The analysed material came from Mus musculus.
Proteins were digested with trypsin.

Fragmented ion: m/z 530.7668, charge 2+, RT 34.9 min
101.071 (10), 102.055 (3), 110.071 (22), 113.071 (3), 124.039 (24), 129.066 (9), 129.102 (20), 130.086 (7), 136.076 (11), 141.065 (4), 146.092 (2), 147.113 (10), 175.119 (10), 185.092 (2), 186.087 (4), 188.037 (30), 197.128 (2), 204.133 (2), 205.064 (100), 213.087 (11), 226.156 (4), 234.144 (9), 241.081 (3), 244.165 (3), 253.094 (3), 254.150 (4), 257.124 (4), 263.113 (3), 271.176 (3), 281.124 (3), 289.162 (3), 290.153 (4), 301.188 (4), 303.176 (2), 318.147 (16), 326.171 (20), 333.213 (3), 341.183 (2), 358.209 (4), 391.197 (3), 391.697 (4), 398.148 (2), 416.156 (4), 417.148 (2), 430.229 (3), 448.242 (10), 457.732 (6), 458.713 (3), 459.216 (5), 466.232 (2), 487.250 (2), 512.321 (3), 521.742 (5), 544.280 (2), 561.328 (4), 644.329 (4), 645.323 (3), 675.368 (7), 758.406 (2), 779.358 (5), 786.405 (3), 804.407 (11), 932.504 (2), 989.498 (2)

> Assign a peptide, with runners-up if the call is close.
AGQENIS(fo)VSK, probability 90%

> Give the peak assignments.
  101.071 a2
  102.055 imm. E
  129.066 b2
  129.102 y1-H2O
  130.086 y1-NH3
  147.113 y1
  234.144 y2
  257.124 b3
  333.213 y3
  430.229 y4-H2O
  448.242 y4
  457.732 y8-H2O++
  561.328 y5
  675.368 y6
  786.405 y7-H2O
  804.407 y7
  989.498 y9

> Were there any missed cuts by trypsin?
It has none.

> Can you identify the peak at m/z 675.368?
The peak at m/z 675.368 is y6: the last 6 residues (NISVSK), charge 1+.